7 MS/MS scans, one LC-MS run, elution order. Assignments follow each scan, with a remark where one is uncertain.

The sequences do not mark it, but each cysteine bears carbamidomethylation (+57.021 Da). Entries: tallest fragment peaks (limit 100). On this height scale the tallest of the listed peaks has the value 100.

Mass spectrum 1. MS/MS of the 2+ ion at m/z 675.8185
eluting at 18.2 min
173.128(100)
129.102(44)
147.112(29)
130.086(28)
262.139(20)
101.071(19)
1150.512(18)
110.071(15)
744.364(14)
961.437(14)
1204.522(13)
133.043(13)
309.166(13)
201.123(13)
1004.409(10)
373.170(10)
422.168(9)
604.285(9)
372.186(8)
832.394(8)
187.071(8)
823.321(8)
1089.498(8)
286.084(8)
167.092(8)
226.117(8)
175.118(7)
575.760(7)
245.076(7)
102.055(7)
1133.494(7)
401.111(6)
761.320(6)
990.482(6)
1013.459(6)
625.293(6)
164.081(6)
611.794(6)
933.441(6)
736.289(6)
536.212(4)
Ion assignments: immonium Q (101.071); immonium E (102.055); y1-H2O (129.102); y1-NH3 (130.086); immonium C(cam) (133.043); y1 (147.112); a2 (173.128); b2 (201.123); y2 (262.139); y3-H2O (372.186); y3-NH3 (373.170); y9^2 (575.760); b5 (604.285); y10^2 (625.293); b7 (832.394); a8 (933.441); b8 (961.437); y8 (990.482); b9 (1089.498); y9-NH3 (1133.494); y9 (1150.512); b10 (1204.522)
Top candidate: TVCSRVEEQDK
Conf.: almost certain
Lower-ranked matches: n/a

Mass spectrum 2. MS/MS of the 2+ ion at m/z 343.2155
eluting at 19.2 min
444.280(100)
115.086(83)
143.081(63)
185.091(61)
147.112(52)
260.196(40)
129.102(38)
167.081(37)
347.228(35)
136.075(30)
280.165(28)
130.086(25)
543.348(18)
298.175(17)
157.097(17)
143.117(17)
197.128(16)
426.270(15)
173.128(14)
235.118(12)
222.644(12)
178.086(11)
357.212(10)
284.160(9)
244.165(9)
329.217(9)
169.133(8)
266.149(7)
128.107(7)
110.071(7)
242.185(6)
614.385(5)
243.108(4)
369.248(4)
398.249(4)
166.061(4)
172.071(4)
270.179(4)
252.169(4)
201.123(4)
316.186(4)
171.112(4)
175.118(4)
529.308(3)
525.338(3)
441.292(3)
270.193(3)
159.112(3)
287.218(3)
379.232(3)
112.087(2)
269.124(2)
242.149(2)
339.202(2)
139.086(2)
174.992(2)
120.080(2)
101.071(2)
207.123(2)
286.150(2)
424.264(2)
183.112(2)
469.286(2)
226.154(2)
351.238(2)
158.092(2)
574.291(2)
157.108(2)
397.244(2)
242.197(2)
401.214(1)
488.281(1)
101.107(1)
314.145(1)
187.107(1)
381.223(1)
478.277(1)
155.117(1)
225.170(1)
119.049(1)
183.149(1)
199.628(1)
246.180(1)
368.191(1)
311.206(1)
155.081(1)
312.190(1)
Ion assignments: immonium K (101.107); a2 (115.086); y1-H2O (129.102); y1-NH3 (130.086); b2 (143.081); AV-CO internal (143.117); y1 (147.112); PS-CO internal (157.097); PS-H2O internal (167.081); VP-CO internal (169.133); AV internal (171.112); SI-CO internal (173.128); SI-H2O internal (183.112); PS internal (185.091); VP internal (197.128); SI internal (201.123); y4^2 (222.644); b3 (242.149); y2-H2O (242.185); y2 (260.196); VPS-H2O internal (266.149); PSI-H2O internal (280.165); VPS internal (284.160); PSI internal (298.175); a4 (311.206); y3-H2O (329.217); b4 (339.202); y3 (347.228); VPSI internal (397.244); y4-H2O (426.270); y4 (444.280); y5-H2O (525.338); y5 (543.348); y6 (614.385)
Top candidate: AAVPSIK
Conf.: almost certain
Lower-ranked matches: n/a

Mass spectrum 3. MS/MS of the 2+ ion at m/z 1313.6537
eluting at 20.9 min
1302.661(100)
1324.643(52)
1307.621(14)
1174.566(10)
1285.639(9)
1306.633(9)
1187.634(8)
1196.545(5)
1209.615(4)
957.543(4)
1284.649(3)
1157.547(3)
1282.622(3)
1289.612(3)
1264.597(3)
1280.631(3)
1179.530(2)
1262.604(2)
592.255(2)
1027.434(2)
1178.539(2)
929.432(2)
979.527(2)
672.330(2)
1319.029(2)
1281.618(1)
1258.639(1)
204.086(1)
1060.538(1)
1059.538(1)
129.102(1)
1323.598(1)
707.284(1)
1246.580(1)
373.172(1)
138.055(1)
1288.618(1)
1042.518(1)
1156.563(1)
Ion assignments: y7 (929.432); y8 (1042.518); b11 (1157.547); b21-NH3^2 (1174.566)
Top candidate: M[Oxidation]PTWGGAQSKPEKGLIMKFCTSR
Conf.: less likely
Lower-ranked matches: [Acetyl]-LWFIPNMARMRMTCIQVTMGK, less likely

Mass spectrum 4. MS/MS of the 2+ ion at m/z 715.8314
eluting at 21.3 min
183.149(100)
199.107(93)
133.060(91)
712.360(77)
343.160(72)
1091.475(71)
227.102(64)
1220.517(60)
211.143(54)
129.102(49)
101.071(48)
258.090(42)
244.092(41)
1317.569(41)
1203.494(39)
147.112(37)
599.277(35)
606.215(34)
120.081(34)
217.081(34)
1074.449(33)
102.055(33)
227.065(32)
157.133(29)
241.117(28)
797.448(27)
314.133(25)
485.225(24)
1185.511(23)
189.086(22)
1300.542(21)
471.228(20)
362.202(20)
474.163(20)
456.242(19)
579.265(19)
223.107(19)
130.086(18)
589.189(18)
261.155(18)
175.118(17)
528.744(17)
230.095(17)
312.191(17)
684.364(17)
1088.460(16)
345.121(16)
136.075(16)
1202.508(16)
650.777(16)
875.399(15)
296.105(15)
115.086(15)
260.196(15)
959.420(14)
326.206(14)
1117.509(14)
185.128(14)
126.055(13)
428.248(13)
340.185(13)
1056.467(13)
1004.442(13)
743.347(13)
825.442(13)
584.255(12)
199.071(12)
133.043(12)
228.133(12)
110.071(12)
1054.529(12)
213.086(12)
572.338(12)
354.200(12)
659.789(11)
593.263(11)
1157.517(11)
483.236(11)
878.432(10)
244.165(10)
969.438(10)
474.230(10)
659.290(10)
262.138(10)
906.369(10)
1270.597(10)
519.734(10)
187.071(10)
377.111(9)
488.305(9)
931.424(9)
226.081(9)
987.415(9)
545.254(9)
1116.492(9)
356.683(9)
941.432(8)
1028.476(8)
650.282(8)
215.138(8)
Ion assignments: no assignments
Top candidate: unidentified

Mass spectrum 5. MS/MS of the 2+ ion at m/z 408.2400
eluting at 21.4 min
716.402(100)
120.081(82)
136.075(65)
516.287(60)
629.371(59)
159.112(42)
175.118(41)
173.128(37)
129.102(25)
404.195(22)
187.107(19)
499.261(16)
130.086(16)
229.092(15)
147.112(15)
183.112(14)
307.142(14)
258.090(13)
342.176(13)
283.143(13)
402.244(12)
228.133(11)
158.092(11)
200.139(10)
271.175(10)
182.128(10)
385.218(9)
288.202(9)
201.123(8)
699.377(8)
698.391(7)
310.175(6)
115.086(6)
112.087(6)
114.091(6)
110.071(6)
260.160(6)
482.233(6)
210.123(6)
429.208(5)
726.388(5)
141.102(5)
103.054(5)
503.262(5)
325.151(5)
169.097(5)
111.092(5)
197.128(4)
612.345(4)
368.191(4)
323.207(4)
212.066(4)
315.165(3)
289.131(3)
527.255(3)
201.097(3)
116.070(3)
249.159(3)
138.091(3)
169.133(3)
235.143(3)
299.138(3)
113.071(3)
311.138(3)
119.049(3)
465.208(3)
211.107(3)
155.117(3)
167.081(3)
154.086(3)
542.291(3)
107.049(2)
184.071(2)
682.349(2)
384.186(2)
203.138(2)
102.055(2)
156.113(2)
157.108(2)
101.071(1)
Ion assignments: immonium R-NH3 (112.087); y1-H2O (157.108); y1-NH3 (158.092); a2 (159.112); b2-H2O (169.097); SL-CO internal (173.128); y1 (175.118); SL-H2O internal (183.112); b2 (187.107); LN-CO internal (200.139); NN-CO internal (201.097); SL internal (201.123); LN internal (228.133); NN internal (229.092); y2-NH3 (271.175); y2 (288.202); SLN internal (315.165); LNN internal (342.176); y3-NH3 (385.218); y3 (402.244); SLNN internal (429.208); y4-NH3 (499.261); y4 (516.287); y5-NH3 (612.345); y5 (629.371); y6-H2O (698.391); y6-NH3 (699.377); y6 (716.402)
Top candidate: VSLNNLR
Conf.: almost certain
Lower-ranked matches: n/a

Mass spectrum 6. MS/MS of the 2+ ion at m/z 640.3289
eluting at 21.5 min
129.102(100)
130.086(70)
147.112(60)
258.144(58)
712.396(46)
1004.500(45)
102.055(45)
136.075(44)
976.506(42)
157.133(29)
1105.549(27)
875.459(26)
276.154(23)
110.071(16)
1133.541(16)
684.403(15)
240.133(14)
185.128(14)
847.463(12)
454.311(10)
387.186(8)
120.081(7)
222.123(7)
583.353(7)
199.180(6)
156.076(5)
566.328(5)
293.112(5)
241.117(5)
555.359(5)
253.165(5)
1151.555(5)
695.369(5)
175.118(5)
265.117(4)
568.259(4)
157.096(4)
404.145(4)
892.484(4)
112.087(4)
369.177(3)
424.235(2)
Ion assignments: immonium E (102.055); immonium R-NH3 (112.087); y1-H2O (129.102); y1-NH3 (130.086); immonium Y (136.075); y1 (147.112); a2 (157.133); b2 (185.128); y2-H2O (258.144); EY-CO internal (265.117); y2 (276.154); EY internal (293.112); y3-H2O (387.186); b4 (454.311); a5 (555.359); b5-NH3 (566.328); y4 (568.259); b5 (583.353); a6 (684.403); b6-NH3 (695.369); b6 (712.396); a7 (847.463); b7 (875.459); a8 (976.506); b8 (1004.500); a9 (1105.549); b9 (1133.541)
Top candidate: ALIREEYEEK
Conf.: almost certain
Lower-ranked matches: n/a

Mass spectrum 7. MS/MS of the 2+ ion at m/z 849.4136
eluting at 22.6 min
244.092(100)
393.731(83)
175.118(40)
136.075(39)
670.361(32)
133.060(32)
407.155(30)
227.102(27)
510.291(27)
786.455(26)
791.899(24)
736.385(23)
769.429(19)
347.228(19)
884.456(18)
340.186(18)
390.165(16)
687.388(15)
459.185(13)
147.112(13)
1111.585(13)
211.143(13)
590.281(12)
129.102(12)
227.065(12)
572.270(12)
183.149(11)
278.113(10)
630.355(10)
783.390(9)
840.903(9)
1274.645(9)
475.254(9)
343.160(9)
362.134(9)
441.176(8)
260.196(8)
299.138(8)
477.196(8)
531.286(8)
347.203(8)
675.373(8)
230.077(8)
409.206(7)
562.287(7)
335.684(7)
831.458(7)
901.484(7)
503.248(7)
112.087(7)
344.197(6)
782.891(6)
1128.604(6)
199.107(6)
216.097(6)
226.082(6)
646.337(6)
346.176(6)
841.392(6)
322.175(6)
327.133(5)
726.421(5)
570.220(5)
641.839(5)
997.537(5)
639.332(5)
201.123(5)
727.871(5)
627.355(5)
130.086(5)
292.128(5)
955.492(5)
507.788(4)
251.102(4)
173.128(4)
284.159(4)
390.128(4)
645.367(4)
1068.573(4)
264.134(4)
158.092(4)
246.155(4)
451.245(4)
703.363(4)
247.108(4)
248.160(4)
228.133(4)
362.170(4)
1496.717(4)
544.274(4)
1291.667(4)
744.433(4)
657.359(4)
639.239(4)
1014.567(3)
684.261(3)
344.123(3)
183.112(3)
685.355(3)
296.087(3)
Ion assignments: immonium R-NH3 (112.087); immonium Y (136.075); y1-NH3 (158.092); y1 (175.118); a2 (216.097); b2-H2O (226.082); b2-NH3 (227.065); NI internal (228.133); b2 (244.092); y2 (246.155); QY-CO internal (264.134); YN internal (278.113); VPS internal (284.159); QY internal (292.128); YY-CO internal (299.138); YY internal (327.133); NID internal (343.160); y3 (347.203); b3-NH3 (390.128); y7^2 (393.731); b3 (407.155); YYN internal (441.176); y8^2 (451.245); y9^2 (507.788); b4 (570.220); y11^2 (646.337); y6-NH3 (670.361); b5 (684.261); y6 (687.388); y12^2 (727.871); y7-NH3 (769.429); y13-H2O^2 (782.891); y13-NH3^2 (783.390); y7 (786.455); y13^2 (791.899); precursor-NH3^2 (840.903); y8-NH3 (884.456); y8 (901.484); y9-NH3 (997.537); y9 (1014.567); y10-NH3 (1111.585); y10 (1128.604); y11-NH3 (1274.645); y11 (1291.667)
Top candidate: DQYYNIDVPSRTAR
Conf.: almost certain
Lower-ranked matches: n/a

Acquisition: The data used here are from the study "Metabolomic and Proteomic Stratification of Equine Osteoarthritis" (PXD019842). The biological source of the sample is Equus caballus. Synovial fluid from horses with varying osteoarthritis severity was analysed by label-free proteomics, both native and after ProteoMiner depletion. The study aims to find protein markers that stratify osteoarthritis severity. The sample: material: synovial fluid; extract: ProteoMiner depleted. Digestion enzyme: trypsin. Analysis was carried out on Q Exactive.